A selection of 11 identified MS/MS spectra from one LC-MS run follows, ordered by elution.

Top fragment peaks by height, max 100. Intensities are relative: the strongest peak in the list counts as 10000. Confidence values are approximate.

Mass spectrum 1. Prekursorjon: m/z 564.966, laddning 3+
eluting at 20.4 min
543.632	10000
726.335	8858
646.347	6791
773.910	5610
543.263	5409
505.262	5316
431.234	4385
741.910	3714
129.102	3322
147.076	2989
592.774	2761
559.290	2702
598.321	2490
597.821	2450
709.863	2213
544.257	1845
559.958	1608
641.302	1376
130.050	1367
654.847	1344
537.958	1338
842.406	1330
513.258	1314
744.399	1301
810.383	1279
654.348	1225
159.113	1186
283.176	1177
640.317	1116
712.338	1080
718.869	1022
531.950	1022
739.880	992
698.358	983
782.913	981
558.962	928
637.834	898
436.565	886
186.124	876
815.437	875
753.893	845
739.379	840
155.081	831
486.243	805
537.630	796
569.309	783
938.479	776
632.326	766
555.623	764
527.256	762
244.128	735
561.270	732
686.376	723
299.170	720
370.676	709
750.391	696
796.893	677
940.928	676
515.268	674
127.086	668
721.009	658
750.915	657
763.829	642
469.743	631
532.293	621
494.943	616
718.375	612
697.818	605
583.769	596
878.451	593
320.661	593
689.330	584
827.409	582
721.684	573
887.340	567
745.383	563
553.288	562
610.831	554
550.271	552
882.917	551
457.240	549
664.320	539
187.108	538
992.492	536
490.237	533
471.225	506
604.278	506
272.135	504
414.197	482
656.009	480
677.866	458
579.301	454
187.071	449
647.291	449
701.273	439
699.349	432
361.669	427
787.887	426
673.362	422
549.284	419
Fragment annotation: y1+ at 147.08; y6+ at 750.39; y7+ at 878.45; y12++ at 632.33; y14++ at 753.89; b2+ at 187.11; b7+ at 673.36; b8+ at 744.40; b9+ at 815.44; b14++ at 709.86; b15++ at 773.91; y1-NH3+ at 130.05; y14-NH3++ at 745.38; b6-NH3+ at 569.31; a2+ at 159.11; prec-CH4SO+++ at 543.63; prec-H2O+++ at 558.96; prec-NH3+++ at 559.29
Peptide: SVSRVGSAAQTRAM[Oxidation]KQ
Estimated confidence: 99%
Intensity explained: 26%
Bonds covered: 8 of 15
From protein: ATP synthase F(1) complex subunit alpha, mitochondrial (ATP5F1A, P25705)
Organism: Homo sapiens
Order taken from the database: S1-V2, S3-R4, V5-S7, T11-M14

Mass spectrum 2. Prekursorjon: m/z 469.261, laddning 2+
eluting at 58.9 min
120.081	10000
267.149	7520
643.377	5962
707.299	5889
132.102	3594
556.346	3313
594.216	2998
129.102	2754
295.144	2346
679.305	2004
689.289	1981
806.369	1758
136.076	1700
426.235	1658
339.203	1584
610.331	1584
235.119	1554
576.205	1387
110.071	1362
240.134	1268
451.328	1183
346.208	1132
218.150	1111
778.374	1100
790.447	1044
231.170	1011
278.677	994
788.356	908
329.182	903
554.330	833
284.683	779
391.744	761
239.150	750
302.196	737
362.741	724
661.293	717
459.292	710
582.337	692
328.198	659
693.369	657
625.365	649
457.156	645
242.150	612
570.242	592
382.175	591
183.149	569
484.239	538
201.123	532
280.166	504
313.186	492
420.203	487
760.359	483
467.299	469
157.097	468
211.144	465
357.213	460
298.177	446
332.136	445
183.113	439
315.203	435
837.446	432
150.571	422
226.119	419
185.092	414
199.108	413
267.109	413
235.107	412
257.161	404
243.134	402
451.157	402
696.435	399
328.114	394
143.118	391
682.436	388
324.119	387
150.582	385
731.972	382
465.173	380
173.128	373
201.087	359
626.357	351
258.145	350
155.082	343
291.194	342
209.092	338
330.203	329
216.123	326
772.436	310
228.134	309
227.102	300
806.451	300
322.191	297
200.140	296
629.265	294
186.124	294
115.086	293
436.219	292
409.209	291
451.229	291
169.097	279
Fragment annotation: y2+ at 218.15; y3+ at 346.21; y4+ at 459.29; y5+ at 556.35; y5++ at 278.68; y6+ at 643.38; y6++ at 322.19; y7+ at 790.45; b2+ at 295.14; b3+ at 382.18; y2-H2O+ at 200.14; y2-NH3+ at 201.12; y3-H2O+ at 328.20; y3-NH3+ at 329.18; y6-H2O+ at 625.37; y6-NH3+ at 626.36; y6-H2O++ at 313.19; y7-H2O+ at 772.44; a2+ at 267.15; int SPL-H2O at 280.17; int SPL at 298.18; int PLQ at 339.20; int SPLQ at 426.24; int PLQK at 467.30; Imm-F at 120.08
Peptide: FFSPLQKA
Estimated confidence: 99%
Intensity explained: 42%
Bonds covered: 6 of 7
From protein: 2,4-dienoyl-CoA reductase [(3E)-enoyl-CoA-producing], mitochondrial (DECR1, Q16698)
Organism: Homo sapiens
Order taken from the database: K7-A8

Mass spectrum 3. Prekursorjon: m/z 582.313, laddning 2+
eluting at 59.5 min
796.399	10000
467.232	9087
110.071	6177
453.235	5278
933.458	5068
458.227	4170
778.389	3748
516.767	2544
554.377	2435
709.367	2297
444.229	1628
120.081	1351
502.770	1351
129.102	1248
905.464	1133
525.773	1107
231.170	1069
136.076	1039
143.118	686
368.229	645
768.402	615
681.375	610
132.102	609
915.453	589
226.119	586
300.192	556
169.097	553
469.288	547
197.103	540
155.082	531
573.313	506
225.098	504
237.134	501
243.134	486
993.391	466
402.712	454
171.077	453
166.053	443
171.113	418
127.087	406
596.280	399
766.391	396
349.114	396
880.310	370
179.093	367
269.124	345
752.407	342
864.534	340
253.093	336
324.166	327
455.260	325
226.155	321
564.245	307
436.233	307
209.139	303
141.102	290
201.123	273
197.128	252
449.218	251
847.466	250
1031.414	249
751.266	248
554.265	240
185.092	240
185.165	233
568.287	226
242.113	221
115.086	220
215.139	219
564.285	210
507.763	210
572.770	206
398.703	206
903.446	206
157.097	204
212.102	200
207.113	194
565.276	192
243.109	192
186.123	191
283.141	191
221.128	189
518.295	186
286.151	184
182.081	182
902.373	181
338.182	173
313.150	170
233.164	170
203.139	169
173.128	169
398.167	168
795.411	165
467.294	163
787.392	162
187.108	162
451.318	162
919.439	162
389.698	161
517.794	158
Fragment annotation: y1+ at 132.10; y2+ at 231.17; y3+ at 368.23; y4+ at 455.26; y8++ at 517.79; b2+ at 286.15; b3+ at 449.22; b4+ at 596.28; b5+ at 709.37; b6+ at 796.40; b6++ at 398.70; b7+ at 933.46; b7++ at 467.23; b8++ at 516.77; b2-NH3+ at 269.12; b6-H2O+ at 778.39; b6-H2O++ at 389.70; b7-H2O+ at 915.45; b7-H2O++ at 458.23; b8-H2O++ at 507.76; a4+ at 568.29; a5+ at 681.38; a6+ at 768.40; a7+ at 905.46; prec-H2O++ at 573.31; int IS-CO at 173.13; int SH-CO at 197.10; int IS at 201.12; int HV-CO at 209.14; int SH at 225.10; int HV at 237.13; int SHV at 324.17; int ISH at 338.18; Imm-H at 110.07; Imm-F at 120.08; Imm-Y at 136.08; y8++ iso1 at 518.30
Peptide: ERYFISHVL
Estimated confidence: 99%
Intensity explained: 65%
Bonds covered: 8 of 8
From protein: Ribonucleoside-diphosphate reductase subunit M2 (RRM2, P31350)
Organism: Homo sapiens
Order taken from the database: none

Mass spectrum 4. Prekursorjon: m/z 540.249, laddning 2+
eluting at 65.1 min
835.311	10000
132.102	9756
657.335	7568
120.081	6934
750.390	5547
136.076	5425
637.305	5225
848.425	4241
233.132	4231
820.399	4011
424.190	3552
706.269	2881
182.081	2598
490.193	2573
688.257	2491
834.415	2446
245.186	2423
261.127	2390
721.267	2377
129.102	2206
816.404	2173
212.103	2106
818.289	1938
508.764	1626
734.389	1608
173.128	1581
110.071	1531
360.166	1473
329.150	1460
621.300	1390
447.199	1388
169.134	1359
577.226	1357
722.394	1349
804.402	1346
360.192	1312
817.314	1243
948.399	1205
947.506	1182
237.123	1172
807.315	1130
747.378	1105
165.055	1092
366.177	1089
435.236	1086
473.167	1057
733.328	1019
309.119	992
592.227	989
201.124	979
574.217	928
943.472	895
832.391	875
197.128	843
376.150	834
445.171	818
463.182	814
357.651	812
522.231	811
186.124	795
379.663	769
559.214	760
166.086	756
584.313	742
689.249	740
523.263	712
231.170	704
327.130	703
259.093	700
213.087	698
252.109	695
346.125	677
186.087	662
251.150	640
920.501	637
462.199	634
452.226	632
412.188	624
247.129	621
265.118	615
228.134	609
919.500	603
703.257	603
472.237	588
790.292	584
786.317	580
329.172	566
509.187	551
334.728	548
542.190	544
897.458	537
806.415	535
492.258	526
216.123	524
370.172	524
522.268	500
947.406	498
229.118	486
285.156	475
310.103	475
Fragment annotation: y1+ at 132.10; y2+ at 245.19; b2+ at 212.10; b3+ at 327.13; b4+ at 490.19; b5+ at 577.23; b6+ at 706.27; b7+ at 835.31; b8+ at 948.40; b3-H2O+ at 309.12; b3-NH3+ at 310.10; b4-NH3+ at 473.17; b5-H2O+ at 559.21; b6-H2O+ at 688.26; b7-NH3+ at 818.29; a4+ at 462.20; a7+ at 807.32; int SEE at 346.13; int PDY at 376.15; int PDYS at 463.18; int YSEE at 509.19; int PDYSE at 592.23; int PDYSEE at 721.27; Imm-Y at 136.08
Peptide: NPDYSEEIL
Estimated confidence: 99%
Intensity explained: 33%
Bonds covered: 7 of 8
From protein: U3 small nucleolar RNA-associated protein 6 homolog (UTP6, Q9NYH9)
Organism: Homo sapiens
Order taken from the database: N1-P2
Apparently also in the isolation window: HNLSANLFY, 2+, precursor 539.77. Ions: y1+ at 182.08; b2+ at 252.11; y2+ at 329.15; b4+ at 452.23; b5+ at 523.26; b6+ at 637.31; b7+ at 750.39; b8+ at 897.46

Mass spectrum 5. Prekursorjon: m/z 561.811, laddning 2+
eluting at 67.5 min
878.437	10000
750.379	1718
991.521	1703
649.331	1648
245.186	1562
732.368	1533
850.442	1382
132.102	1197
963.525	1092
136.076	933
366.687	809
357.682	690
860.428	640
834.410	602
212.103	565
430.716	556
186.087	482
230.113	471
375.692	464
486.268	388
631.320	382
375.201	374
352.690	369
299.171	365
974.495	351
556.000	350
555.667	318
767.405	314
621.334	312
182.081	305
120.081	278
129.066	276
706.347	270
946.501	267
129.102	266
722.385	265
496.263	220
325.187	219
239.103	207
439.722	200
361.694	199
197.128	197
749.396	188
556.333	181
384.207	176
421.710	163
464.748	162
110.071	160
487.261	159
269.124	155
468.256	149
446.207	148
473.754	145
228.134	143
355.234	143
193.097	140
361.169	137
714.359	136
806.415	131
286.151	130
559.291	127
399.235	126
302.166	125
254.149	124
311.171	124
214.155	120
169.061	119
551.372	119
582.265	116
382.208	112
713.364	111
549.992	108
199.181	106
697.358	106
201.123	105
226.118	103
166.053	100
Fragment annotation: y1+ at 132.10; y2+ at 245.19; b2+ at 286.15; b3+ at 399.24; b4+ at 486.27; b5+ at 649.33; b6+ at 750.38; b6++ at 375.69; b7+ at 878.44; b7++ at 439.72; b8+ at 991.52; b8++ at 496.26; y3-H2O+ at 355.23; b2-NH3+ at 269.12; b3-NH3+ at 382.21; b4-H2O+ at 468.26; b5-H2O+ at 631.32; b6-H2O+ at 732.37; b6-H2O++ at 366.69; b7-H2O+ at 860.43; b7-H2O++ at 430.72; b8-NH3+ at 974.50; b8-H2O++ at 487.26; a5+ at 621.33; a6+ at 722.39; a7+ at 850.44; a8+ at 963.53; int LS at 201.12; int TQ-H2O at 212.10; int TQ at 230.11; Imm-Y at 136.08
Peptide: ERLSYTQLL
Estimated confidence: 99%
Intensity explained: 75%
Bonds covered: 7 of 8
From protein: Plectin (PLEC, Q15149)
Organism: Homo sapiens
Order taken from the database: E1-R2

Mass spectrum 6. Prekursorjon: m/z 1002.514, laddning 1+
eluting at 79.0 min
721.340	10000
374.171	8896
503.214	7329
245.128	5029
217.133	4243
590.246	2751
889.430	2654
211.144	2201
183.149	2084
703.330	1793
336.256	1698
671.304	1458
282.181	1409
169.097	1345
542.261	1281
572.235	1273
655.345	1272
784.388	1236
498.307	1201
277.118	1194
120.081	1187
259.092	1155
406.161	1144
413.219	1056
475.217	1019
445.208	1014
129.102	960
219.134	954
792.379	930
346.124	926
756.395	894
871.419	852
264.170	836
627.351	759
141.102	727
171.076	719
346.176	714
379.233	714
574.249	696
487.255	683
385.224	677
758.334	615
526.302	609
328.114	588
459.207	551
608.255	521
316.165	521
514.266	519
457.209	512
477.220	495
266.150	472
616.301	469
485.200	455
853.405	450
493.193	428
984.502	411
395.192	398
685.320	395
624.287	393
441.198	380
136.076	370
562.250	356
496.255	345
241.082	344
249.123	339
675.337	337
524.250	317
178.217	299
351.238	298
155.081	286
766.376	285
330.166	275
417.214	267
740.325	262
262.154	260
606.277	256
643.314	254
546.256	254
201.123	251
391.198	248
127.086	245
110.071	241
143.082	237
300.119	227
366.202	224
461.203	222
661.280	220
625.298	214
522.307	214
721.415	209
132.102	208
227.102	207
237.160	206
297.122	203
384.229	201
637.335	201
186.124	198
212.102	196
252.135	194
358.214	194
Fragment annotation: y1+ at 132.10; y2+ at 219.13; y4+ at 477.22; y5+ at 624.29; y6+ at 721.34; y7+ at 792.38; y8+ at 889.43; b2+ at 211.14; b3+ at 282.18; b4+ at 379.23; b5+ at 526.30; b6+ at 655.35; b7+ at 784.39; b8+ at 871.42; y2-H2O+ at 201.12; y3-H2O+ at 330.17; y4-H2O+ at 459.21; y5-H2O+ at 606.28; y6-H2O+ at 703.33; b6-H2O+ at 637.34; b7-H2O+ at 766.38; b8-H2O+ at 853.41; a2+ at 183.15; a4+ at 351.24; a5+ at 498.31; a6+ at 627.35; a7+ at 756.40; prec-H2O+ at 984.50; int PAP at 266.15; int APF at 316.17; int EES-H2O at 328.11; int EES at 346.12; int PFE at 374.17; int FEE at 406.16; int PAPF at 413.22; int APFE at 445.21; int FEES at 493.19; int PFEE at 503.21; int PAPFE at 542.26; int PFEES at 590.25; int PAPFEE at 671.30; Imm-F at 120.08
Peptide: LPAPFEESL
Estimated confidence: 99%
Intensity explained: 64%
Bonds covered: 8 of 8
From protein: Protein mono-ADP-ribosyltransferase PARP14 (PARP14, Q460N5)
Organism: Homo sapiens
Order taken from the database: none

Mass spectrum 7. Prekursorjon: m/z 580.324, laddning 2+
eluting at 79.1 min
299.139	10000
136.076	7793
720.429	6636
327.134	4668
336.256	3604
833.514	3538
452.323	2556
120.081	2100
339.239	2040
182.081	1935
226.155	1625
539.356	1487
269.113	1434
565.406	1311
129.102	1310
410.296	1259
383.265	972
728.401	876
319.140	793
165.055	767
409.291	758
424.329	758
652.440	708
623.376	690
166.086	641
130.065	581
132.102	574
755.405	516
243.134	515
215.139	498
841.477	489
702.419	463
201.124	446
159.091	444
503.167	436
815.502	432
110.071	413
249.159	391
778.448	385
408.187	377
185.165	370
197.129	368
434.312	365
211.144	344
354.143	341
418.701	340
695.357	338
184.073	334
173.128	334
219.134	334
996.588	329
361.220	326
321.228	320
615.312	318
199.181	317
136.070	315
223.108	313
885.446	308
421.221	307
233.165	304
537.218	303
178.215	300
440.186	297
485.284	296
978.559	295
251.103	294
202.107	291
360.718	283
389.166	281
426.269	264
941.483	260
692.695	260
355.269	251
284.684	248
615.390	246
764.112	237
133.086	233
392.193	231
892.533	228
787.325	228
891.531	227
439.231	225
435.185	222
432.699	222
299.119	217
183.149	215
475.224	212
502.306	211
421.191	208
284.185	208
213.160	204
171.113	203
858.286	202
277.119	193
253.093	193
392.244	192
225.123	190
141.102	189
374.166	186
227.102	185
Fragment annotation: y1+ at 182.08; y2+ at 269.11; y5+ at 623.38; y6+ at 720.43; y6++ at 360.72; y7+ at 833.51; b2+ at 327.13; b6+ at 778.45; b7+ at 891.53; b8+ at 978.56; y2-H2O+ at 251.10; y6-H2O+ at 702.42; y7-H2O+ at 815.50; a2+ at 299.14; int LS-CO at 173.13; int LP-CO at 183.15; int LS at 201.12; int LP at 211.14; int PK at 226.16; int LPK at 339.24; int KLL at 355.27; int LPKL at 452.32; int YLPK at 502.31; int PKLLS at 539.36; Imm-Y at 136.08; b7+ iso1 at 892.53
Peptide: YYLPKLLSY
Estimated confidence: 99%
Intensity explained: 59%
Bonds covered: 6 of 8
From protein: tRNA (32-2'-O)-methyltransferase regulator THADA (THADA, Q6YHU6)
Organism: Homo sapiens
Order taken from the database: K5-L6

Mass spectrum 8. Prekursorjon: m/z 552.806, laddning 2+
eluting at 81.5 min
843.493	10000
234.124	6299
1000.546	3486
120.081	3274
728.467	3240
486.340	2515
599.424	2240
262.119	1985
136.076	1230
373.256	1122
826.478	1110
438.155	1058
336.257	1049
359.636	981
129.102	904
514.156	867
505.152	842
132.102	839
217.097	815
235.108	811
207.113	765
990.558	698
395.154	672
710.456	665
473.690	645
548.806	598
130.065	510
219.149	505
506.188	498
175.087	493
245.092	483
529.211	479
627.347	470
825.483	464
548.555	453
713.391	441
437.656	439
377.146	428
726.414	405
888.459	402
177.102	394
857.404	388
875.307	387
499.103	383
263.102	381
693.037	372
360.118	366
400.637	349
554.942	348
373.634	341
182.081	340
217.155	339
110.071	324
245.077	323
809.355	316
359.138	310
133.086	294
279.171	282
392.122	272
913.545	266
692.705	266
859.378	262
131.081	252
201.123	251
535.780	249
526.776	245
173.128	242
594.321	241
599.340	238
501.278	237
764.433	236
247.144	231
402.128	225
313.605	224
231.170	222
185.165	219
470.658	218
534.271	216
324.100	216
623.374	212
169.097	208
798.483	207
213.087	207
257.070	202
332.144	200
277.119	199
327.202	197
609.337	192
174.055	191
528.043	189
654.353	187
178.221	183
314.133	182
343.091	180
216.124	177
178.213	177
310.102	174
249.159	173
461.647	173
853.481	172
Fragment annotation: y2+ at 217.16; y3+ at 373.26; y4+ at 486.34; y5+ at 599.42; y6+ at 728.47; y7+ at 843.49; y8+ at 990.56; b2+ at 262.12; b3+ at 377.15; b4+ at 506.19; b7+ at 888.46; y6-H2O+ at 710.46; y7-H2O+ at 825.48; b2-NH3+ at 245.09; b3-H2O+ at 359.14; b3-NH3+ at 360.12; a2+ at 234.12; int FD-CO at 235.11; int DE at 245.08; int FD at 263.10; Imm-F at 120.08
Peptide: NFDEILRVV
Estimated confidence: 99%
Intensity explained: 52%
Bonds covered: 7 of 8
From protein: Peroxiredoxin-6 (PRDX6, P30041)
Organism: Homo sapiens
Order taken from the database: none

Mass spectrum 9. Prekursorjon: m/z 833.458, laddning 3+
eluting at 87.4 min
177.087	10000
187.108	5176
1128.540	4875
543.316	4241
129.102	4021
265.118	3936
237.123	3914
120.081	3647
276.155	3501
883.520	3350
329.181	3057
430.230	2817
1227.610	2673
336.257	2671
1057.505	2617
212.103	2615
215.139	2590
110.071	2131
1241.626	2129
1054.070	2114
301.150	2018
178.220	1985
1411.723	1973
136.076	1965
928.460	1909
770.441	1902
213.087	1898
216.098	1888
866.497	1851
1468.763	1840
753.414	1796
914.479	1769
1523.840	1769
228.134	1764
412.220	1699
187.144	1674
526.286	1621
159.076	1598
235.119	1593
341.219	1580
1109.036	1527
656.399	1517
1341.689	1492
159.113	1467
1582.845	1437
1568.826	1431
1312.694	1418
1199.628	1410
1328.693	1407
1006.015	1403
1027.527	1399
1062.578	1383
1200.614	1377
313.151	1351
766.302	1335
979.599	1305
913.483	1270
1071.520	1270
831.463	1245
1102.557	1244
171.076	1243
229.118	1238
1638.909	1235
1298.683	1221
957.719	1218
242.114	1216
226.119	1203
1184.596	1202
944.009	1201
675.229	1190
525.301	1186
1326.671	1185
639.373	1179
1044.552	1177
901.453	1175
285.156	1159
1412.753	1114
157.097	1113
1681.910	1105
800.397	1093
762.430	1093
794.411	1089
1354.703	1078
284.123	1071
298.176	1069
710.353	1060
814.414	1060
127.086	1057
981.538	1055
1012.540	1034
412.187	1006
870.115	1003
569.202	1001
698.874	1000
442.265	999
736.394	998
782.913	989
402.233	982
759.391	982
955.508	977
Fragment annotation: y2+ at 177.09; y3+ at 276.16; b2+ at 215.14; b4+ at 430.23; b5+ at 543.32; b6+ at 656.40; b7+ at 770.44; b8+ at 883.52; b14++ at 762.43; b20++ at 1062.58; y2-H2O+ at 159.08; b3-H2O+ at 298.18; b4-H2O+ at 412.22; b5-H2O+ at 525.30; b5-NH3+ at 526.29; b6-NH3+ at 639.37; b7-NH3+ at 753.41; b8-NH3+ at 866.50; b20-NH3++ at 1054.07; a2+ at 187.14; a4+ at 402.23; int QGV at 285.16; int TNL at 329.18; int NLI at 341.22; int TNLI at 442.27
Peptide: LTTNLINLLAENGRLSNTQGVVSA
Estimated confidence: 90%
Intensity explained: 31%
Bonds covered: 10 of 23
From protein: ATP synthase peripheral stalk subunit OSCP, mitochondrial (ATP5PO, P48047)
Organism: Homo sapiens
Order taken from the database: L1-T2, T3-N4, L9-R14, L15-G20, S23-A24

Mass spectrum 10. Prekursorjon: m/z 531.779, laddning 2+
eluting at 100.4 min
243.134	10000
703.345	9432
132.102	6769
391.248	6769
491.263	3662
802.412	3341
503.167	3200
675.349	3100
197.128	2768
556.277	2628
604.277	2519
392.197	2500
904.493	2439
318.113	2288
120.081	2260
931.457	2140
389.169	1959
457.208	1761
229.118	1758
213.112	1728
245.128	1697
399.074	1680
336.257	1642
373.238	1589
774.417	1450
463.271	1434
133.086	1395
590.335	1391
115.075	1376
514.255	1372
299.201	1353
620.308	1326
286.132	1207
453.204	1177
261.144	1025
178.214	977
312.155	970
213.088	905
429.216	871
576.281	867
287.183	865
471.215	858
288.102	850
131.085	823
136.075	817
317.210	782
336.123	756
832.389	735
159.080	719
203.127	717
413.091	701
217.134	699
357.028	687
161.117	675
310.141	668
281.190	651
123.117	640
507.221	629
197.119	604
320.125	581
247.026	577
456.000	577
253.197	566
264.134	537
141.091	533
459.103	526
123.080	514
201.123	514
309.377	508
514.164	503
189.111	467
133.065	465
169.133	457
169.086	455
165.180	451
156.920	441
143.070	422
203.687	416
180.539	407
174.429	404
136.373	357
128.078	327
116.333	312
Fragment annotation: y1+ at 132.10; y2+ at 261.14; b2+ at 197.13; b3+ at 312.16; b5+ at 556.28; b6+ at 703.35; b7+ at 802.41; b8+ at 931.46; y2-H2O+ at 243.13; a2+ at 169.13; a6+ at 675.35; a7+ at 774.42; int PDP at 310.14; int PFF at 392.20; int PDPF at 457.21; int PFFV at 491.26; int DPFF at 507.22; int PDPFF at 604.28; int PFFVE at 620.31; Imm-F at 120.08
Peptide: VPDPFFVEL
Estimated confidence: 99%
Intensity explained: 48%
Bonds covered: 6 of 8
From protein: tRNA (32-2'-O)-methyltransferase regulator THADA (THADA, Q6YHU6)
Organism: Homo sapiens
Order taken from the database: V1-P2, P4-F5

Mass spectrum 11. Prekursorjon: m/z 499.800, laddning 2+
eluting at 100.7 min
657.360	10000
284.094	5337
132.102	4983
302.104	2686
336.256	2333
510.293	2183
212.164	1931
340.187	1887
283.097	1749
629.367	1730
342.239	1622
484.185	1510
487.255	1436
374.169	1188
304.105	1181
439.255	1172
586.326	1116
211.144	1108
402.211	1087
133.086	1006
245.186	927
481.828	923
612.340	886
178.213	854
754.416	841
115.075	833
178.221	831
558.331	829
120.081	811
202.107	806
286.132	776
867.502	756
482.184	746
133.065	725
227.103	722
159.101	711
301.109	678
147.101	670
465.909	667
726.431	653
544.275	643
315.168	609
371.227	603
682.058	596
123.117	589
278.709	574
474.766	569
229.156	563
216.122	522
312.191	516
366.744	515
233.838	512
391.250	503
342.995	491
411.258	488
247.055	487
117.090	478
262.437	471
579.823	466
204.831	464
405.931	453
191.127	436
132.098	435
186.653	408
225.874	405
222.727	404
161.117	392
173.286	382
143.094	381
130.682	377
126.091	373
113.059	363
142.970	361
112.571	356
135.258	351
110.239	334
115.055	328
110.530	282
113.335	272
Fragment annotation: y1+ at 132.10; y2+ at 245.19; y3+ at 342.24; b3+ at 374.17; b4+ at 487.26; b5+ at 586.33; b6+ at 657.36; b7+ at 754.42; b8+ at 867.50; a5+ at 558.33; a6+ at 629.37; int PEI at 340.19; int PEIV at 439.26; int PEIVA at 510.29; Imm-F at 120.08
Peptide: FPEIVAPLL
Estimated confidence: 99%
Intensity explained: 39%
Bonds covered: 6 of 8
From protein: Mevalonate kinase (MVK, Q03426)
Organism: Homo sapiens
Order taken from the database: F1-E3

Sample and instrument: Source organism: Homo sapiens. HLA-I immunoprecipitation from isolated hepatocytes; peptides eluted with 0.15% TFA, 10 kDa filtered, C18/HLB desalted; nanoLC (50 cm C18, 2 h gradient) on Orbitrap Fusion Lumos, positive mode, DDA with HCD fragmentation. The sample: extract: HLA-I bound peptides (immunoprecipitation). Protease treatment was omitted before the peptides were measured. Instrument used: Orbitrap Fusion Lumos. Fragmentation used: HCD.